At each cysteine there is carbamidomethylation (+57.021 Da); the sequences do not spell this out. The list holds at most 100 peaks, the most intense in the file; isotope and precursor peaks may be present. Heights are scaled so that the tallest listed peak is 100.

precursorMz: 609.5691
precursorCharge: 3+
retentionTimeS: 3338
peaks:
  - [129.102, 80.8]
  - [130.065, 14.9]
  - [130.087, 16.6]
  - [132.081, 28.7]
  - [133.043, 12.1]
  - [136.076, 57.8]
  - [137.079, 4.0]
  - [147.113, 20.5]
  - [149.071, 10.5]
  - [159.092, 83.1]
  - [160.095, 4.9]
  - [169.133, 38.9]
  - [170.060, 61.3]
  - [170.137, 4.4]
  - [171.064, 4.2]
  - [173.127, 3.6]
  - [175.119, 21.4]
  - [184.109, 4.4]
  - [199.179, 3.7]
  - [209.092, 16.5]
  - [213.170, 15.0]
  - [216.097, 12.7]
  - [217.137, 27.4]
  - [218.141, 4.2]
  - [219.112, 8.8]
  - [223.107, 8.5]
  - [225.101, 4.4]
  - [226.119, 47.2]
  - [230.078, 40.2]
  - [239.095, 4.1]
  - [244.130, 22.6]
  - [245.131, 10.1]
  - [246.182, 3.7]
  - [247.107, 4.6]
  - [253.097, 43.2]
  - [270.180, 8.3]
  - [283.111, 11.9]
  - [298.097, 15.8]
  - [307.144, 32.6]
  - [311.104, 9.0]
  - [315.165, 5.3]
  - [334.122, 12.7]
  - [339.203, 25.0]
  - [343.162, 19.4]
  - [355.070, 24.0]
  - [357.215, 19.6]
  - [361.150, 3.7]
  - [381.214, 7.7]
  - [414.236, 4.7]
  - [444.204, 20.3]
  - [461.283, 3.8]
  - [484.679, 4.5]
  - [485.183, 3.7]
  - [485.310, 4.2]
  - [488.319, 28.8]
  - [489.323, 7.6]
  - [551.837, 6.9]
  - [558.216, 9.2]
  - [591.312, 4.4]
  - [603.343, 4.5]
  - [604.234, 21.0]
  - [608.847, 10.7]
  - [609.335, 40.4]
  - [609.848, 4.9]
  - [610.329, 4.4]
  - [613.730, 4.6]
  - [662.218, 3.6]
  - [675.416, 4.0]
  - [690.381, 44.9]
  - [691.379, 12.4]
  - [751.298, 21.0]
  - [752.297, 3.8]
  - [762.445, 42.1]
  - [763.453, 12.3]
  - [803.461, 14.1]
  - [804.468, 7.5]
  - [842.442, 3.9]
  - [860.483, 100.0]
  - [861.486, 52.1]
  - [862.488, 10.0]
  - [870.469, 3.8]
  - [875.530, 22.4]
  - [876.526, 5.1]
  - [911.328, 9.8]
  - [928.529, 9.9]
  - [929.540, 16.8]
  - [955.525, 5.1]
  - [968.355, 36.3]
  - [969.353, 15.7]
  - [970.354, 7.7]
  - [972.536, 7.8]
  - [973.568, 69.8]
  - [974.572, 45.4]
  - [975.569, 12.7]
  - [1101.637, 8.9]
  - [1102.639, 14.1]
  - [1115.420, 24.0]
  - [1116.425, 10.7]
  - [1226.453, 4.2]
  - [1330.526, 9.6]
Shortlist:
1) WM[+15.9949]YSQFGCFCHCK, probability 0.99
Elemental formula: C80H107N21O21S4
Theoretical neutral mass: 1825.6833 Da
Error: +1.2 ppm
Cleavages seen: 10 of 12
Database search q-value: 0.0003
Precursor neutral mass: 1825.685 Da
Order not shown by the fragments: W1-M2, S4-Q5
Ion assignments: y1-H2O (129.102); y1-NH3 (130.087); imm(C(cam)) (133.043); imm(Y) (136.076); imm(Y)+i (137.079); y1 (147.113); imm(W) (159.092); imm(W)+i (160.095); y2 (307.144); b2 (334.122); y3 (444.204); y7²⁺ (484.679); y7²⁺+i (485.183); y8²⁺ (558.216); y4 (604.234); y9-NH3²⁺ (613.730); y5 (751.298); y5+i (752.297); y6 (911.328); y7 (968.355); y7+i (969.353); y7+2i (970.354); y8 (1115.420); y8+i (1116.425); y9-NH3 (1226.453); y10 (1330.526)
Probably co-isolated: DKLGISDSLIR/2 at m/z 608.85, with y1 (175.119); b2 (244.130); b3 (357.215); b4 (414.236); y4 (488.319); y5 (603.343); y6 (690.381); y7 (803.461); y8 (860.483); y9 (973.568)

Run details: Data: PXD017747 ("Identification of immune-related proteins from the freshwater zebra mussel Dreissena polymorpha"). The specimen is from Dreissena polymorpha. Protein digestion was performed with trypsin. Acquisition was done on Q Exactive HF.